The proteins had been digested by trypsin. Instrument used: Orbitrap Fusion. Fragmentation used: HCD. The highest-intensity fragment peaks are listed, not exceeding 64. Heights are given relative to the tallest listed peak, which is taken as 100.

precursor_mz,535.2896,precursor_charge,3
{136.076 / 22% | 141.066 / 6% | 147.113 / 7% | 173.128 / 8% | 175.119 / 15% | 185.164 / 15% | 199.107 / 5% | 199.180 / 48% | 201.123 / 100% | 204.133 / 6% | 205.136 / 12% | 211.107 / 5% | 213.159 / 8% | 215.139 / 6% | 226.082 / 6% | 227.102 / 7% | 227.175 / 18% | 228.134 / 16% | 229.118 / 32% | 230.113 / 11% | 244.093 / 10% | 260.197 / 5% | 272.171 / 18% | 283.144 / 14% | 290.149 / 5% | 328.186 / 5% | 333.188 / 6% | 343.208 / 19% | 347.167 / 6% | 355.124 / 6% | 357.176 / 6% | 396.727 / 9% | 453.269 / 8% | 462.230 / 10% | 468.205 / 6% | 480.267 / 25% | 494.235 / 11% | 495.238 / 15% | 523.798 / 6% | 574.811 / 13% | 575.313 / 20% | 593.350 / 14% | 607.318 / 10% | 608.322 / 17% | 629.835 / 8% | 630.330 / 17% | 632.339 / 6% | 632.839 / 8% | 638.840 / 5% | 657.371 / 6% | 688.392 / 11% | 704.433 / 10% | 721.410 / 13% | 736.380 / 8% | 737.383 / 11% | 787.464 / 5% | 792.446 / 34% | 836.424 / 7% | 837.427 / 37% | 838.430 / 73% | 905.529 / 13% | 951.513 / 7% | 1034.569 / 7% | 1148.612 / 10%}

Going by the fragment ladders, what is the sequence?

From precursor m/z 535.2896 and charge 3+, the neutral mass comes to 1602.847 Da.

y series, C-terminal residue first, counted from water plus a proton (19.018):
y1 175.119: +156.101 = R
y2 272.171: +97.052 = P
y3 343.208: +71.037 = A
y4 480.267: +137.059 = H
y5 593.350: +113.083 = L/I
y6 721.410: +128.060 = Q
y7 792.446: +71.036 = A
y8 905.529: +113.083 = L/I
y9 1034.569: +129.040 = E
y10 1148.612: +114.043 = N
Remainder from the last y ion to MH+: 455.24 = residues left unassigned

Here is the b series, read from the N-terminus and starting from a proton (1.007):
b2 229.118: +228.111 = a mass that would fit D + L/I, or E + V, or M + P
b3 328.186: +99.068 = V

From b 328.186, y 1148.612 and the neutral mass: 128.06 = Q

Reading, N- to C-terminus: [228.111 Da]VQNELAQLHAPR (unresolved stretches are given as masses). Any L could be I.

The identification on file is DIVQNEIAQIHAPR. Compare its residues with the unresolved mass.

228.111 = DI (calculated 228.111)
Peptide mass: 1602.848 Da (calculated).

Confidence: confident
Peaks accounted for: 175.119 is y1 | 272.171 is y2 | 343.208 is y3 | 480.267 is y4 | 593.350 is y5 | 721.410 is y6 | 792.446 is y7 | 396.727 is y7++ | 905.529 is y8 | 453.269 is y8++ | 1034.569 is y9 | 1148.612 is y10 | 574.811 is y10++ | 638.840 is y11++ | 229.118 is b2 | 328.186 is b3 | 629.835 is y11-H2O++ | 630.330 is y11-NH3++ | 211.107 is b2-H2O | 201.123 is a2 | 185.164 is internal IV-CO | 213.159 is internal IV | 226.082 is internal NE-H2O | 228.134 is internal VQ | 244.093 is internal NE | 357.176 is internal NEI